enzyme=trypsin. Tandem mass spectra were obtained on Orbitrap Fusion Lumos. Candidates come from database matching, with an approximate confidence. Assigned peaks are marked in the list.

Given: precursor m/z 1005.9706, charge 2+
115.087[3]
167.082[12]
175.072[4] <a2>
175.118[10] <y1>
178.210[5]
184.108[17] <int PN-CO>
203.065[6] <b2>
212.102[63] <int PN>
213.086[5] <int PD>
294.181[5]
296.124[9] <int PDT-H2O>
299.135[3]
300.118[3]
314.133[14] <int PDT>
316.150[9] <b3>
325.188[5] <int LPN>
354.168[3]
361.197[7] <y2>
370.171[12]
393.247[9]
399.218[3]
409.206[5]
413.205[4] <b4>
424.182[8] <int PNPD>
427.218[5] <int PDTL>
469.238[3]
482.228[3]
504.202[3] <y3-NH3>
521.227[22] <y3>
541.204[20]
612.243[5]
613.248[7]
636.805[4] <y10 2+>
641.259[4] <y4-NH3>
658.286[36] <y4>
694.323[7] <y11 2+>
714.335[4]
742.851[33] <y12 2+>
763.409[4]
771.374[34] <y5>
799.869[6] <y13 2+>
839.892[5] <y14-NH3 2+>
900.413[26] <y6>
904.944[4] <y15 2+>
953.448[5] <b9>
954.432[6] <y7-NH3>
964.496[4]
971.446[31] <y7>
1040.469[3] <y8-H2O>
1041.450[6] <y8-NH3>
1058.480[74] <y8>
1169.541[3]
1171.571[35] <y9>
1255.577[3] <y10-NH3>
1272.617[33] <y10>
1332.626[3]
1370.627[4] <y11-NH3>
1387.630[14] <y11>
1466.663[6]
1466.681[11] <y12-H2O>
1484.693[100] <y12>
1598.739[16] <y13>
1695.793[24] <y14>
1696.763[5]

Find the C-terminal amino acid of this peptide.
Arginine (R)

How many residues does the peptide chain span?
Length: 17 residues.

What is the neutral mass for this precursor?
2009.927 Da, which is the difference m/z − 1.00728 multiplied by 2.

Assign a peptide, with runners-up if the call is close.
SDLPNPDTLSAELHC[Carbamidomethyl]WR
Estimated confidence: near certain, 99%
Not ruled out: n/a